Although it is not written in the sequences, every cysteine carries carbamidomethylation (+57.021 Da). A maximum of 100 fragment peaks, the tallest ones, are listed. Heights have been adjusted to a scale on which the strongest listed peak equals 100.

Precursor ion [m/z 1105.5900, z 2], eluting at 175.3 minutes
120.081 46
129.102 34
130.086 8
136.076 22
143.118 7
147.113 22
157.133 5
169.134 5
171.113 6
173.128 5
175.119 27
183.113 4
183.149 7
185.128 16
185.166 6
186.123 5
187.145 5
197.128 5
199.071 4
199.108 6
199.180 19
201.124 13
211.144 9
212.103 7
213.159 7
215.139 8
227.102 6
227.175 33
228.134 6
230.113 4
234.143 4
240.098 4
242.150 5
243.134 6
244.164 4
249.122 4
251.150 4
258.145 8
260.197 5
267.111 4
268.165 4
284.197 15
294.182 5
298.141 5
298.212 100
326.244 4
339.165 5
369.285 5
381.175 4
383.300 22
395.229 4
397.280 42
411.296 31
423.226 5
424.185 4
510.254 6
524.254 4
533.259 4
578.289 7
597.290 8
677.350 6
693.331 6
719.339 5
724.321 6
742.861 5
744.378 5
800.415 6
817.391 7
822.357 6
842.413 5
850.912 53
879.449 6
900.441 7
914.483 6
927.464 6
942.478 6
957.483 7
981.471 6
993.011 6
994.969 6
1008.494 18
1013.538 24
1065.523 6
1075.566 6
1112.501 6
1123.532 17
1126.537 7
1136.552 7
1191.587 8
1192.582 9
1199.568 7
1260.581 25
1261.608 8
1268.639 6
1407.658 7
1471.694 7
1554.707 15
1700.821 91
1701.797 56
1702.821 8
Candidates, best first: {"ILALVPETIHDELQQSFQ(+0.98)K": "98%"}
Modified residues: deamidation on Q18
Formula: C100H160N24O32
Calculated monoisotopic mass: 2209.1630 Da
Precursor mass error: +1.1 ppm
Matched intensity: 58%
Bond coverage: 11 of 18
Protein match: DNA primase small subunit (PRIM1, P49642)
Position in protein: 243-261
Species: Homo sapiens
Order not fixed by the main ion series: P6-I9, L13-Q15, F17-Q18
Fragment assignments:
298.212	b3
1700.821	y14
850.912	y14^2
120.081	Imm-F
397.280	int(LALV)
129.102	y1-H2O
227.175	b2
411.296	b4
1260.581	y10
147.113	y1
383.300	a4
199.180	a2
1008.494	y8
1123.532	y9
185.128	int(LA)
284.197	int(ALV)
215.139	int(TI)
258.145	y2-H2O
130.086	y1-NH3
900.441	y15^2
213.159	int(LV)
578.289	int(PETIH)
510.254	y4
185.166	int(LV-CO)
227.102	int(PE)
879.449	y7
243.134	int(EL)
199.108	int(PE-CO)
197.128	int(VP)
157.133	int(LA-CO)
169.134	int(VP-CO)
423.226	y3
187.145	int(TI-CO)
242.150	int(LQ)
251.150	int(IH)

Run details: The analysed material came from Homo sapiens. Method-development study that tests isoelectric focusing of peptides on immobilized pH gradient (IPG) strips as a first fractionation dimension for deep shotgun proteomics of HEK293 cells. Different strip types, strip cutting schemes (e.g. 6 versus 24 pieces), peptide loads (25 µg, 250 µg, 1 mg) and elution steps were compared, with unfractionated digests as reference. Conditions of this sample: run type: fraction series; strain: HEK293; material: cells; dose: 250 µg peptide; fraction: 03. Digested with trypsin. Precursors were fragmented using HCD.